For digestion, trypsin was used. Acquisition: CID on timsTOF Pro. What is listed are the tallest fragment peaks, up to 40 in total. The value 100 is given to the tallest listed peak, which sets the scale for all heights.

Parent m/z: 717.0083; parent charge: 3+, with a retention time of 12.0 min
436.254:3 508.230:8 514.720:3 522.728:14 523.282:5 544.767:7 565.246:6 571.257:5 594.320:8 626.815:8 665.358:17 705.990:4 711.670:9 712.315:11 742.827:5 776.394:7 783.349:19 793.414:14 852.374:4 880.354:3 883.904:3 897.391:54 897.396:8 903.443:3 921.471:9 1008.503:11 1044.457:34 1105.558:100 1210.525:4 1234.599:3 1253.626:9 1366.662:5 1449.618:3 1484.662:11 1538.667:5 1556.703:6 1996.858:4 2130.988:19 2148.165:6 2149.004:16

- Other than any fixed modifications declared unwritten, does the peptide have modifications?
  Nope.

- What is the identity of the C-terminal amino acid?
  K, lysine.

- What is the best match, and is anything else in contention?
  NHQGAGFANFPSQQAASAFAK
Reliability: almost certain

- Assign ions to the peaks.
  [(436.254, "y_4"), (508.230, "b_5"), (522.728, "b_10²⁺"), (523.282, "y_5"), (544.767, "y_11-NH3²⁺"), (565.246, "b_6"), (571.257, "b_11²⁺"), (594.320, "y_6"), (626.815, "y_12²⁺"), (665.358, "y_7"), (712.315, "b_7"), (742.827, "b_14²⁺"), (776.394, "y_8-NH3"), (783.349, "b_8"), (793.414, "y_8"), (880.354, "b_9-NH3"), (883.904, "b_18-H2O²⁺"), (897.396, "b_9"), (921.471, "y_9"), (1008.503, "y_10"), (1044.457, "b_10"), (1105.558, "y_11"), (1210.525, "b_12-H2O"), (1234.599, "y_12-H2O"), (1366.662, "y_13"), (1484.662, "b_14"), (1538.667, "b_15-NH3"), (2149.004, "prec")]

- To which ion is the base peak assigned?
  The peak at m/z 1105.558 comes from y_11, that is, the last 11 residues (PSQQAASAFAK), charge 1+.

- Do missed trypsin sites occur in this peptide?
  It has none.

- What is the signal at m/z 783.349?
  Peak at m/z 783.349, assigned b_8: the first 8 residues (NHQGAGFA), charge 1+.

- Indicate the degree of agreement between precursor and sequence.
  The calculated m/z equals 717.0118; accordingly, the error equals -4.9 ppm.